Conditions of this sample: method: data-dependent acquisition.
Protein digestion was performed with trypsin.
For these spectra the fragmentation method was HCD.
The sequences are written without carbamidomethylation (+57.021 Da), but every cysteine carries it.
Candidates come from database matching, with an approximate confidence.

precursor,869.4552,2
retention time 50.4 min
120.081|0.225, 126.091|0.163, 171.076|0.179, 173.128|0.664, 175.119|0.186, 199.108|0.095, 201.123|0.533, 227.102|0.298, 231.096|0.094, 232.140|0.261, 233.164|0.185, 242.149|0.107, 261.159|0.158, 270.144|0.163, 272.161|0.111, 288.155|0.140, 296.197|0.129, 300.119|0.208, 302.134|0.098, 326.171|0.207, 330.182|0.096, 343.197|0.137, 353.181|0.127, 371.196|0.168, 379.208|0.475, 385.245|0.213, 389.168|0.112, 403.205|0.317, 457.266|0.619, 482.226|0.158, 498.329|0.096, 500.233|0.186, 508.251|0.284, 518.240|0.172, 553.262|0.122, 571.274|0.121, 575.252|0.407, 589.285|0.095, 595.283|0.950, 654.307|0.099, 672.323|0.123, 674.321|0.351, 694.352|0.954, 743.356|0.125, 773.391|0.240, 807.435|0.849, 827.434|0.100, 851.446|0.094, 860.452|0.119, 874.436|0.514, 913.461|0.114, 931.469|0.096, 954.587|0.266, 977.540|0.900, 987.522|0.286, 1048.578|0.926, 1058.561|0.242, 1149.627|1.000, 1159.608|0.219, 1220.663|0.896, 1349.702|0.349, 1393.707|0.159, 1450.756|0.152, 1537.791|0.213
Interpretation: SLSTEATAK(ac)IVSEFGR (near certain, 99%)
Modified residues: acetylation on K9 | Calculated mass: 1736.8945 Da | Share of listed intensity explained: 67% | Cleavages seen: 14 of 15 | Measured neutral mass: 1736.896 Da | Residues the ladder does not order: S1-L2
Interpreted peaks:
175.12  y(1) +R
232.14  y(2) +G
379.21  y(3) +F
508.25  y(4) +E
595.28  y(5) +S
694.35  y(6) +V
807.44  y(7) +I
977.54  y(8) +K(ac)
1048.58  y(9) +A
1149.63  y(10) +T
1220.66  y(11) +A
1349.70  y(12) +E
1450.76  y(13) +T
1537.79  y(14) +S
201.12  b(2) +SL
288.16  b(3) +S
518.24  b(5) +TE
589.29  b(6) +A
931.47  b(9) +TAK(ac)
270.14  b(3)-H2O
371.20  b(4)-H2O
500.23  b(5)-H2O
571.27  b(6)-H2O
672.32  b(7)-H2O
743.36  b(8)-H2O
913.46  b(9)-H2O
773.39  b(15)-H2O(2+)
173.13  a(2)
860.45  precursor-H2O(2+)
231.10  TE internal
242.15  AK(ac) internal
302.13  TEA internal
343.20  TAK(ac) internal
389.17  STEA internal
120.08  imm F
126.09  imm K(ac)-NH3